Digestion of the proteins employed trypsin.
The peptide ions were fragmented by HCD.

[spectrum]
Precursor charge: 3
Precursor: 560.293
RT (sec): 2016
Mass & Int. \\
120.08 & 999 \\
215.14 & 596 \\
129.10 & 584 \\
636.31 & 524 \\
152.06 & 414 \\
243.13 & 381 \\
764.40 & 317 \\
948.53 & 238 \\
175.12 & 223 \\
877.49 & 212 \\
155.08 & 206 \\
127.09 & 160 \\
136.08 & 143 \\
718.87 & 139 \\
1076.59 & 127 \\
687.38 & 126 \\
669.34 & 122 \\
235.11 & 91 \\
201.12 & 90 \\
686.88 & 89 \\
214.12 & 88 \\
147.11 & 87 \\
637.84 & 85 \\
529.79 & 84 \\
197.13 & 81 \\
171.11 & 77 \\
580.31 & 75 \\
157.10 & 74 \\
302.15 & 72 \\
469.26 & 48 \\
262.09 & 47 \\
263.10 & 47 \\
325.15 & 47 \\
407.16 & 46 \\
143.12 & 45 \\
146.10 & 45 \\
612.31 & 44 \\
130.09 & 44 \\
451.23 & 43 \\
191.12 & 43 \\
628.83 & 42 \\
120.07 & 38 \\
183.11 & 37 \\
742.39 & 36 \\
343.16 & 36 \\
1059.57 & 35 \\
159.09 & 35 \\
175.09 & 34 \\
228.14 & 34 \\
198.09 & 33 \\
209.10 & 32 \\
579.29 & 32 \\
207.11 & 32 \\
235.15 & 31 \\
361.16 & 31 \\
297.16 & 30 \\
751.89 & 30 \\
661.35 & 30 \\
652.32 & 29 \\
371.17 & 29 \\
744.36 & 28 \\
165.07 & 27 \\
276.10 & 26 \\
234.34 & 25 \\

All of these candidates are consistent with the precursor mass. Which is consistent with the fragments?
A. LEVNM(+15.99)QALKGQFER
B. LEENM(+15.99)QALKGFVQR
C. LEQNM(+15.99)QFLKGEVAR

The peptide is LEVNM(+15.99)QALKGQFER (A).

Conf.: secure
Peaks accounted for: y1 +R (175.12); y3 +FE (451.23); y4 +Q (579.29); y5 +G (636.31); y6 +K (764.40); y7 +L (877.49); y8 +A (948.53); y9 +Q (1076.59); y10^2 +M(+15.99) (612.31); y11^2 +N (669.34); y12^2 +V (718.87); b2 +LE (243.13); y9-NH3 (1059.57); y9-H2O^2 (529.79); y12-CH4SO^2 (686.88); b13-NH3^2 (744.36); a2 (215.14); internal-VN (214.12); internal-NM(+15.99) (262.09); internal-M(+15.99)Q (276.10); internal-EVN-H2O (325.15); internal-EVN (343.16); internal-VNM(+15.99) (361.16); Imm-F (120.08); y12-CH4SO^2 isotope (687.38)